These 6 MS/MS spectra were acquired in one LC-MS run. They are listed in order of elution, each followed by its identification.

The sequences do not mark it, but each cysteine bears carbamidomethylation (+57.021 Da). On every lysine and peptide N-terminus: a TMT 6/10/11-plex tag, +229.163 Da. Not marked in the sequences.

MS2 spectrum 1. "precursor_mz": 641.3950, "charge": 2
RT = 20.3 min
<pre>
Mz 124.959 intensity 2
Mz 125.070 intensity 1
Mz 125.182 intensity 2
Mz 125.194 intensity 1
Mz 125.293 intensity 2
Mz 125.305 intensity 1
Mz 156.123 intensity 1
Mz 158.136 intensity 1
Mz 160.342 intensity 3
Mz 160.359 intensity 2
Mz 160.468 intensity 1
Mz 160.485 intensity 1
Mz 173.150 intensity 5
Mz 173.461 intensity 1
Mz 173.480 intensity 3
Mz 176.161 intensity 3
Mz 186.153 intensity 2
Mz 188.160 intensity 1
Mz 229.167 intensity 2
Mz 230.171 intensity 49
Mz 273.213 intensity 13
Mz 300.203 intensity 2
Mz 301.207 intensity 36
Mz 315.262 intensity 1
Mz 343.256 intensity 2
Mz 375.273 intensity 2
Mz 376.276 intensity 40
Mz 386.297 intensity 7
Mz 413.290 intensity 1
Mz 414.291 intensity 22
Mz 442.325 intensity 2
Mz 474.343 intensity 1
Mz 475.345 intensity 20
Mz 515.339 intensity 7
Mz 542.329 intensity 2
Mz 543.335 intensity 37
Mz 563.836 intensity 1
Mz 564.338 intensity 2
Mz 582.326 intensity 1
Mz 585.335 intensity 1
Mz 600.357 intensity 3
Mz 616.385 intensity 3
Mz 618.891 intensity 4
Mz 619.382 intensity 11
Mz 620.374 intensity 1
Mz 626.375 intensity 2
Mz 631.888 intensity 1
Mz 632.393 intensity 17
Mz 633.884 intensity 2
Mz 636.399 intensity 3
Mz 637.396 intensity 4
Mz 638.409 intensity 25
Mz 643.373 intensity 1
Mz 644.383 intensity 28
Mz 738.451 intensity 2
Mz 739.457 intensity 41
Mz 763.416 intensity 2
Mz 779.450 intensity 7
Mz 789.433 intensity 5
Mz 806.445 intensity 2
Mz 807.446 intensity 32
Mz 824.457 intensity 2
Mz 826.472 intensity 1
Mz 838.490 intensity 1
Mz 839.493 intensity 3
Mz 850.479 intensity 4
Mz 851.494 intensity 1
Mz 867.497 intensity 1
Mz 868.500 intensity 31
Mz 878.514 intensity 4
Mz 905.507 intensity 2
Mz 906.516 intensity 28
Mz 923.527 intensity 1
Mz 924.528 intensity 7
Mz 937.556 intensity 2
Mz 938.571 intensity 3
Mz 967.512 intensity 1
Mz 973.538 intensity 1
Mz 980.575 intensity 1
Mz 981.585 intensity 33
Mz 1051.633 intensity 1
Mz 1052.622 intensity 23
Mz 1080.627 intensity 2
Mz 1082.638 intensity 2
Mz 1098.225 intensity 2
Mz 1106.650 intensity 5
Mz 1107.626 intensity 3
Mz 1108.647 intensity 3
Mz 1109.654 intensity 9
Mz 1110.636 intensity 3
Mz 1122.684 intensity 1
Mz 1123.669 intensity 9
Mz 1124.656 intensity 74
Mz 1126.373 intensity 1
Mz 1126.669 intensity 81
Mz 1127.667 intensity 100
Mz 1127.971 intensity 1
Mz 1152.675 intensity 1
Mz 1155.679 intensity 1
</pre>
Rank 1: ALETYVK
How sure: 99%
Close rivals: n/a
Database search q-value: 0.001 | Organism: Chlamydomonas reinhardtii | Neutral mass: 1280.775 Da
Peaks accounted for:
230.171,cleaved tag
273.213,a1
301.207,b1
376.276,y1
386.297,a2
414.291,b2
475.345,y2
515.339,a3
543.335,b3
616.385,a4
626.375,b4-H2O
632.393,parent-H2O²⁺
638.409,y3
644.383,b4
739.457,y4
779.450,a5
789.433,b5-H2O
807.446,b5
868.500,y5
878.514,a6
906.516,b6
981.585,y6

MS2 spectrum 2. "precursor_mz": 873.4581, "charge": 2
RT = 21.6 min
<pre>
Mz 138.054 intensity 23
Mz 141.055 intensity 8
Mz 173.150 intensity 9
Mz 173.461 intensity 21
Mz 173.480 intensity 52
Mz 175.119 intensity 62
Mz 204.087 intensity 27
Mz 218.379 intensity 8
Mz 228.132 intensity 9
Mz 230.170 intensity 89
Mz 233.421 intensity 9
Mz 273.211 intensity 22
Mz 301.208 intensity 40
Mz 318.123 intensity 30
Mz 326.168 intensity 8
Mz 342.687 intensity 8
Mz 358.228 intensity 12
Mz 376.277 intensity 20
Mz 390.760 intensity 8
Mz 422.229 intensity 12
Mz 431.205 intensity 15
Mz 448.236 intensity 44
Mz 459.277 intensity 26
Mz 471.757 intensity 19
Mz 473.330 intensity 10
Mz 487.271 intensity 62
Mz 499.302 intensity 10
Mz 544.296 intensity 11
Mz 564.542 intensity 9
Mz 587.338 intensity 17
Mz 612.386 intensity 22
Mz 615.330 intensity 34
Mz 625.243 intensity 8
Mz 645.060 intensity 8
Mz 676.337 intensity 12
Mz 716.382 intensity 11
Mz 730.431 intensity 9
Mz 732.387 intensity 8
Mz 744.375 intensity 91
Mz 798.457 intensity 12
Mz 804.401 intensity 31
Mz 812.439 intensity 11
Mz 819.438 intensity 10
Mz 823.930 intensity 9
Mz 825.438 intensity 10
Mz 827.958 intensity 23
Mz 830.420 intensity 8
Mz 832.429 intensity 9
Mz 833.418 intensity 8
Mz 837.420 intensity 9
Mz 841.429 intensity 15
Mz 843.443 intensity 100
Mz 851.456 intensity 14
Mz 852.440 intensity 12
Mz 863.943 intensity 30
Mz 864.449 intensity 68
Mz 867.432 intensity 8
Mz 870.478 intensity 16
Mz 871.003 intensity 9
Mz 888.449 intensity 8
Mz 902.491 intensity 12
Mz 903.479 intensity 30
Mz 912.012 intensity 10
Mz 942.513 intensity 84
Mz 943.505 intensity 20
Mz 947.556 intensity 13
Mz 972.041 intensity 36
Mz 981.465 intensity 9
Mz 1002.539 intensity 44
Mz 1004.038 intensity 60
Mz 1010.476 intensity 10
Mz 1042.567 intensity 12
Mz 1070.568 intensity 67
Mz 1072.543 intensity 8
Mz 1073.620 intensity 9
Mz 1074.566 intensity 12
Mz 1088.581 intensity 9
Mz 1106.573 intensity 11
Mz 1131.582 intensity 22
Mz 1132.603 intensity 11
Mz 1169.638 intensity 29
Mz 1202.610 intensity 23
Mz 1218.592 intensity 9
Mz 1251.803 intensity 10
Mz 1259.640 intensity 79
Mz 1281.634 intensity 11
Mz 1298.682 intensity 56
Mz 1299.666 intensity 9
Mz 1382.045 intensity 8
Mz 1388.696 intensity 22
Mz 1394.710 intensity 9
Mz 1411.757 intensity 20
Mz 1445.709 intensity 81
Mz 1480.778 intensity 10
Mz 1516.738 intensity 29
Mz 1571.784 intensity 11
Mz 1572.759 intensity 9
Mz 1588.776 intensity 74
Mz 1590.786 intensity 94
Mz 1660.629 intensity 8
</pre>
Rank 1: AGEGAEVVQVELCR
How sure: 99%
Close rivals: n/a
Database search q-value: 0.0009 | Organism: Chlamydomonas reinhardtii | Neutral mass: 1744.902 Da
Peaks accounted for:
175.119,y1
228.132,internal VQ
230.170,cleaved tag
273.211,a1
301.208,b1
318.123,y2-NH3
358.228,b2
431.205,y3-NH3
448.236,y3
459.277,a3
487.271,b3
544.296,b4
587.338,a5
615.330,b5
676.337,y5
716.382,a6
744.375,b6
804.401,y6
825.438,b7-H2O
843.443,b7
864.449,parent-H2O²⁺
903.479,y7
942.513,b8
1002.539,y8
1042.567,a9
1070.568,b9
1131.582,y9
1169.638,b10
1202.610,y10
1259.640,y11
1281.634,b11-NH3
1298.682,b11
1388.696,y12
1411.757,b12
1445.709,y13
1571.784,b13

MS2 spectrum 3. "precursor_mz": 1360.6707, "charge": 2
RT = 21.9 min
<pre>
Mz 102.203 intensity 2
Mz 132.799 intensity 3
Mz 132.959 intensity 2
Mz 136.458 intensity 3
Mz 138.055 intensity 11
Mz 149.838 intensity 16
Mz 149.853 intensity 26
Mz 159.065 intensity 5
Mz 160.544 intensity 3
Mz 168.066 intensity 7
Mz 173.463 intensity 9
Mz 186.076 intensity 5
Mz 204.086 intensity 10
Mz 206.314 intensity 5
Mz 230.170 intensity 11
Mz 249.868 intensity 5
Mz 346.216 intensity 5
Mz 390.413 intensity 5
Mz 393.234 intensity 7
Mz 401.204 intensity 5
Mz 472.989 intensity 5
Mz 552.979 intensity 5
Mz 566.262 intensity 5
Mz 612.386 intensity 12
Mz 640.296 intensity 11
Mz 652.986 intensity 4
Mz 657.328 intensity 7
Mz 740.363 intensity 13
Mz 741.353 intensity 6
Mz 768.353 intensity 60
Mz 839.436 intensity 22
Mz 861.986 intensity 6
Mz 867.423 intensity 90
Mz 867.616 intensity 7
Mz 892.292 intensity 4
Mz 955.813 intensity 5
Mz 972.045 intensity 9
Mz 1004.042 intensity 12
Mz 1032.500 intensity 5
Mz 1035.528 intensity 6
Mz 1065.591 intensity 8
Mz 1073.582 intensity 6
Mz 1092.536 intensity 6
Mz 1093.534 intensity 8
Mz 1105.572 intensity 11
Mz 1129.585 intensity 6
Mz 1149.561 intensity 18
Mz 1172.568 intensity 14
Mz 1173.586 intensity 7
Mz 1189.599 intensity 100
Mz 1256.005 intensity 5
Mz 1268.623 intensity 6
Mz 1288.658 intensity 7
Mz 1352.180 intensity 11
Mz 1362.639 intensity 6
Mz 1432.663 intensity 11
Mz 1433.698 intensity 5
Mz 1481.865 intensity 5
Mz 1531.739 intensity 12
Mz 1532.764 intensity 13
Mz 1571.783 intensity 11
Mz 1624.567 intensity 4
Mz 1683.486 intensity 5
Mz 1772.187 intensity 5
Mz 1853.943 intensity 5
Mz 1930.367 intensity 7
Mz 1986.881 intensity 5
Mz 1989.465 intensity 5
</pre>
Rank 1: YSCQVPANPDAVPPSGGSTQVFGR
How sure: 90%
Close rivals: n/a
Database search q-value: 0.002 | Organism: Chlamydomonas reinhardtii | Neutral mass: 2719.327 Da
Peaks accounted for:
230.170,cleaved tag
393.234,b1
640.296,b3
740.363,a4
768.353,b4
867.423,b5
1032.500,y21-NH3²⁺
1035.528,b7
1092.536,y11
1093.534,y11+i
1149.561,b8
1172.568,y12-NH3
1189.599,y12
1288.658,y13
1432.663,b11
1531.739,b12
1571.783,y16
1853.943,y19

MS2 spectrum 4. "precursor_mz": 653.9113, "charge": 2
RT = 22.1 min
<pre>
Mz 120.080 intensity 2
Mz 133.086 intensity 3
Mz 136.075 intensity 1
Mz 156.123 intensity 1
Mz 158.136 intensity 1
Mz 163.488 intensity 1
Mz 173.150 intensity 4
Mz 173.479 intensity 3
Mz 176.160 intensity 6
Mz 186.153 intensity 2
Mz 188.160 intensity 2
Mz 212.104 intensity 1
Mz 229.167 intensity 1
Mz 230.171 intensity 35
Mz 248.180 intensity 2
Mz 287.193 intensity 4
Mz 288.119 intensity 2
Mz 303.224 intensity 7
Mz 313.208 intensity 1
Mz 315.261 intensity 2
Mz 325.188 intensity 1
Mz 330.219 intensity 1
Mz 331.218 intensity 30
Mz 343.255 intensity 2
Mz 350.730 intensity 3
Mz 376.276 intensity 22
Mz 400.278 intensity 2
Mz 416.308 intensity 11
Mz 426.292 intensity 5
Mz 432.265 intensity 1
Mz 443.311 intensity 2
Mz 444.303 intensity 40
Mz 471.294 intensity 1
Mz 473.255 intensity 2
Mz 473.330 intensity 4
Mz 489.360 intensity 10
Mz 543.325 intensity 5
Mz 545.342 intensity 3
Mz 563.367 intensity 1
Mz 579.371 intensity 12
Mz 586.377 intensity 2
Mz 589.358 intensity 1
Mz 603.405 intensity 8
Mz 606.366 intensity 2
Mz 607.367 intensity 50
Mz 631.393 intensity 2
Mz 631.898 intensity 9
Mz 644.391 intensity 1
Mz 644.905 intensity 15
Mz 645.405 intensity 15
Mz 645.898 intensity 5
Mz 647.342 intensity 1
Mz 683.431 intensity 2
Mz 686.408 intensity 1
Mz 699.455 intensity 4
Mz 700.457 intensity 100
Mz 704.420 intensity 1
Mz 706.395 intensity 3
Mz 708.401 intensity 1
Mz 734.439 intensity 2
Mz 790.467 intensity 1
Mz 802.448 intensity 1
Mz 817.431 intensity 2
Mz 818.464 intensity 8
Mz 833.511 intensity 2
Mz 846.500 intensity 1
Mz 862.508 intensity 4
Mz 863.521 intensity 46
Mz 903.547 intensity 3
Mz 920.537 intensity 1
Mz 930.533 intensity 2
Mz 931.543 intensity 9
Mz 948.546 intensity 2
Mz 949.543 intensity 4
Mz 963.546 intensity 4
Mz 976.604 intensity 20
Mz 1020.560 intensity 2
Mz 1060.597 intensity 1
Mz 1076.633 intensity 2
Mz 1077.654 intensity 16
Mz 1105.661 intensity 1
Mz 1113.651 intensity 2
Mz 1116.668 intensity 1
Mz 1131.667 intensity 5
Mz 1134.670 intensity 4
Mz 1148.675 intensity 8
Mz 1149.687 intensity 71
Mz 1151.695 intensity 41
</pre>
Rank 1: TIYPNLK
How sure: 99%
Close rivals: n/a
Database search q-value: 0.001 | Organism: Chlamydomonas reinhardtii | Neutral mass: 1305.808 Da
Peaks accounted for:
136.075,immonium Y
212.104,internal PN
230.171,cleaved tag
303.224,a1
325.188,internal PNL
331.218,b1
350.730,y4²⁺
376.276,y1
416.308,a2
426.292,b2-H2O
432.265,y5²⁺
444.303,b2
489.360,y2
579.371,a3
586.377,y3-NH3
589.358,b3-H2O
603.405,y3
607.367,b3
644.905,parent-H2O²⁺
645.405,parent-NH3²⁺
683.431,y4-NH3
686.408,b4-H2O
700.457,y4
704.420,b4
790.467,a5
818.464,b5
846.500,y5-NH3
863.521,y5
903.547,a6
931.543,b6
976.604,y6

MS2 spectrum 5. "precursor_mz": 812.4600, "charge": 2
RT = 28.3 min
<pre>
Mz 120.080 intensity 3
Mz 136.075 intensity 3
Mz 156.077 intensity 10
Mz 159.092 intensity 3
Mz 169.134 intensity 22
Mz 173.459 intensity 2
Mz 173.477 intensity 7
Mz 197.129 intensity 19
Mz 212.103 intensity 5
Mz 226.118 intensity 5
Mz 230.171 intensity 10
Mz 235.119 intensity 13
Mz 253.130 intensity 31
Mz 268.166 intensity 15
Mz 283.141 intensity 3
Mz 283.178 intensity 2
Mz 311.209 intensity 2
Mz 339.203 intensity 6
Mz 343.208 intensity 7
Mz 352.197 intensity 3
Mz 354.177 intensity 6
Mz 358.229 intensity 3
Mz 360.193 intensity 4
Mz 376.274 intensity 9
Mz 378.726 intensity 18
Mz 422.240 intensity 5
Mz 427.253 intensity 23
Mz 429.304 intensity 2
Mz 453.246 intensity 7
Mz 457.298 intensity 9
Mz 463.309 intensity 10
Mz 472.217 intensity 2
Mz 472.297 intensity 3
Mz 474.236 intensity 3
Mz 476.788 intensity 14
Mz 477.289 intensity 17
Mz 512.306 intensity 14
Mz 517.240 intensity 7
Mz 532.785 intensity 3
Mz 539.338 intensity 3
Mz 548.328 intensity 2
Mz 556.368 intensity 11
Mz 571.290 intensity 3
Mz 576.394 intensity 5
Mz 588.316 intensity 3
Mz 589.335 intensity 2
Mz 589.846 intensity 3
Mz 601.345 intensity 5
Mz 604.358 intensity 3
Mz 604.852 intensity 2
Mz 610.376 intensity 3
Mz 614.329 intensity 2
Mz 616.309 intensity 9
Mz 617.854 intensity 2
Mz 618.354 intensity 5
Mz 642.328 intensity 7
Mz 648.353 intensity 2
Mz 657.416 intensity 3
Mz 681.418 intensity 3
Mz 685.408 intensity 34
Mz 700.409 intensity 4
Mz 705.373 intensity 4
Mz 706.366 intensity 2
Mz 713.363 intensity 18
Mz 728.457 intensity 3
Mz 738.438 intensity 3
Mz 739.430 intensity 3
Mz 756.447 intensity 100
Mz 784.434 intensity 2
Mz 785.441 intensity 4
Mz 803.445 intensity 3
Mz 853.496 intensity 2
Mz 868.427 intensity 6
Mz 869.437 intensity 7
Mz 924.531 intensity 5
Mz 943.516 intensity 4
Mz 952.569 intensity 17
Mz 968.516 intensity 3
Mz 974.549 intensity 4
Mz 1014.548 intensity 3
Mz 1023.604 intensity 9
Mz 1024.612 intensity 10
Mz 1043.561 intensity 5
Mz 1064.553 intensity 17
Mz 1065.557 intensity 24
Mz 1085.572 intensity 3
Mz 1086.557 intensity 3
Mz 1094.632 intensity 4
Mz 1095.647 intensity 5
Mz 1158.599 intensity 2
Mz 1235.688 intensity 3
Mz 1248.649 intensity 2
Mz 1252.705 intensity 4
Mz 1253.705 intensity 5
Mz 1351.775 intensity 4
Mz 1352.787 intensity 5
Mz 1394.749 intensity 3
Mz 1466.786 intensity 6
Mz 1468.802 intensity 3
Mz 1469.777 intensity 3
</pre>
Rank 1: LEEVGWAAYK
How sure: 90%
Close rivals: n/a
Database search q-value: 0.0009 | Organism: Chlamydomonas reinhardtii | Neutral mass: 1622.905 Da
Peaks accounted for:
136.075,immonium Y
159.092,immonium W
230.171,cleaved tag
376.274,y1
472.297,b2
539.338,y2
601.345,b3
610.376,y3
681.418,y4
700.409,b4
739.430,b5-H2O
803.445,parent-H2O²⁺
924.531,y6
943.516,b6
1014.548,b7
1085.572,b8
1248.649,b9

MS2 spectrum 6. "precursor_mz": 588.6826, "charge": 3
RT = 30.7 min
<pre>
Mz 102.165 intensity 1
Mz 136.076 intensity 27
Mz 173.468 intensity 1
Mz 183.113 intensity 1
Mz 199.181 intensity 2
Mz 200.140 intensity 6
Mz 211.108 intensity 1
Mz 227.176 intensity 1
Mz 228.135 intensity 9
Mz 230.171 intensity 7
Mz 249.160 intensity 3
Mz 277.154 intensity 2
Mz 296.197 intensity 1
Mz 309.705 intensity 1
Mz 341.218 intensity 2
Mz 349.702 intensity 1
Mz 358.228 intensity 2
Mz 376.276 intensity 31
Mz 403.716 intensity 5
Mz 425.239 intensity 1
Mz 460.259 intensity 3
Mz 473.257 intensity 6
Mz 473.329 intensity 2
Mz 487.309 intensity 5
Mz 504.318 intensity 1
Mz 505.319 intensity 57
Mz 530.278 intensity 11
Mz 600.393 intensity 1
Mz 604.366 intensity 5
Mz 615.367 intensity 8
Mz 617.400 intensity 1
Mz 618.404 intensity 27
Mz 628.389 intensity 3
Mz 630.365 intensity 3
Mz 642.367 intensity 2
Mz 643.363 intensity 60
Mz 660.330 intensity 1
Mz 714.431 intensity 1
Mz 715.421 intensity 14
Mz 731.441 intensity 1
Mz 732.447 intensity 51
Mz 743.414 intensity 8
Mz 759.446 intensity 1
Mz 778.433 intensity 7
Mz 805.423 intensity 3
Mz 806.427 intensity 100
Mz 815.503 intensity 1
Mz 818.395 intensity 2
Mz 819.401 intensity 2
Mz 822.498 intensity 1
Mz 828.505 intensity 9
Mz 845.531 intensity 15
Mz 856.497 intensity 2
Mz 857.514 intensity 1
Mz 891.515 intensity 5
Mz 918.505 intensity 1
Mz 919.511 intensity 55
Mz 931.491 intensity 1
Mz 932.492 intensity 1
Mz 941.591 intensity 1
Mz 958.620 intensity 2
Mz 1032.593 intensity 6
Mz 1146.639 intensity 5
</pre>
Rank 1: QDGIYIINLEK
How sure: 99%
Close rivals: n/a
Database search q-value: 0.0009 | Organism: Chlamydomonas reinhardtii | Neutral mass: 1763.026 Da
Peaks accounted for:
136.076,immonium Y
199.181,internal II-CO
200.140,internal IN-CO
227.176,internal II
228.135,internal IN
230.171,cleaved tag
249.160,internal IY-CO
277.154,internal IY
309.705,y3²⁺
341.218,internal IIN
358.228,b1
376.276,y1
473.257,b2
487.309,y2-H2O
505.319,y2
530.278,b3
600.393,y3-H2O
615.367,a4
618.404,y3
643.363,b4
714.431,y4-H2O
715.421,y4-NH3
732.447,y4
778.433,a5
806.427,b5
828.505,y5-NH3
845.531,y5
891.515,a6
919.511,b6
941.591,y6-NH3
958.620,y6
1032.593,b7
1146.639,b8

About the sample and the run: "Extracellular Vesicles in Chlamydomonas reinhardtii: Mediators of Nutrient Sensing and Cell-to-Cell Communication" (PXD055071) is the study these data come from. Organism: Chlamydomonas reinhardtii. The study examines extracellular vesicles released by the green microalga Chlamydomonas reinhardtii at different growth stages and under nitrogen depletion. EV proteomes were compared across logarithmic growth, nitrogen depletion and plateau (stationary) stage cultures, each in triplicate. Experimental condition: material: extracellular vesicles from culture medium. Proteolysis was carried out with trypsin. How were the spectra acquired? On Orbitrap Fusion, using HCD.